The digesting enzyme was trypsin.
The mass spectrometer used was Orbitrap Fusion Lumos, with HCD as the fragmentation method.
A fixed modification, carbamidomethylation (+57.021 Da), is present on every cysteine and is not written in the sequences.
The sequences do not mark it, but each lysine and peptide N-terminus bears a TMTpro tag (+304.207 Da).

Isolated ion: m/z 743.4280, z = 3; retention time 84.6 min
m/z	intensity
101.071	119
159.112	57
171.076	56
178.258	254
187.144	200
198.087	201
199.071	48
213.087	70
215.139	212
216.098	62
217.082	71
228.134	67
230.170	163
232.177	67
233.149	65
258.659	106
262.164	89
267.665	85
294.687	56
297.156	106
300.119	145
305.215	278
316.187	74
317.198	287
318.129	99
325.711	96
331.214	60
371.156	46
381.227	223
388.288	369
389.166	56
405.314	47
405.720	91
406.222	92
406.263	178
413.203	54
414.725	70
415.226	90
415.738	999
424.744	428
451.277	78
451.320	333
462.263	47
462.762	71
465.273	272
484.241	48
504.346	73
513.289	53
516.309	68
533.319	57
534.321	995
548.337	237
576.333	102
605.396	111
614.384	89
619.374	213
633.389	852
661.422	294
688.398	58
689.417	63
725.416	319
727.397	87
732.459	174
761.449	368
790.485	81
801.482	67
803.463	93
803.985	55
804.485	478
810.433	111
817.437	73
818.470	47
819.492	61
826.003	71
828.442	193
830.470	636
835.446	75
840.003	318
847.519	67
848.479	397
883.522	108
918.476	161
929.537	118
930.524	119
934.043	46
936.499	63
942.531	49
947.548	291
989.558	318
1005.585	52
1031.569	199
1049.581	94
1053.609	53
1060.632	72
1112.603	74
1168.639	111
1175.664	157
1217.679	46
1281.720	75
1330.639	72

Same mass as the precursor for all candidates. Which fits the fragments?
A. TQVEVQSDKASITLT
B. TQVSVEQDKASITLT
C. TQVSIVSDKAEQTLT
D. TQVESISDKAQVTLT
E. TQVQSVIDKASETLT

E, namely TQVQSVIDKASETLT.

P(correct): 0.99
Annotated peaks: y_2+ at 233.149, y_7+ at 1053.609, y_8+ at 1168.639, y_9+ at 1281.720, b_1+ at 406.263, b_2+ at 534.321, b_3+ at 633.389, b_4+ at 761.449, b_5+ at 848.479, b_6+ at 947.548, b_7+ at 1060.632, b_8+ at 1175.664, b_9++ at 804.485, b_10++ at 840.003, b_11++ at 883.522, y_2-H2O+ at 215.139, y_3-H2O+ at 316.187, y_11-H2O++ at 725.416, b_2-H2O+ at 516.309, b_5-H2O+ at 830.470, b_6-H2O+ at 929.537, b_6-NH3+ at 930.524, b_13-H2O++ at 989.558, a_3+ at 605.396, int(QS-H2O) at 198.087, int(SE-H2O) at 199.071, int(QS) at 216.098, int(SE) at 217.082, int(QV) at 228.134, int(SET-H2O) at 300.119, int(SET) at 318.129, int(ASET) at 389.166, int(KA) at 504.346, int(DK) at 548.337, int(DKA) at 619.374, int(IDK) at 661.422, int(IDKA) at 732.459, imm. Q at 101.071, whole tag at 305.215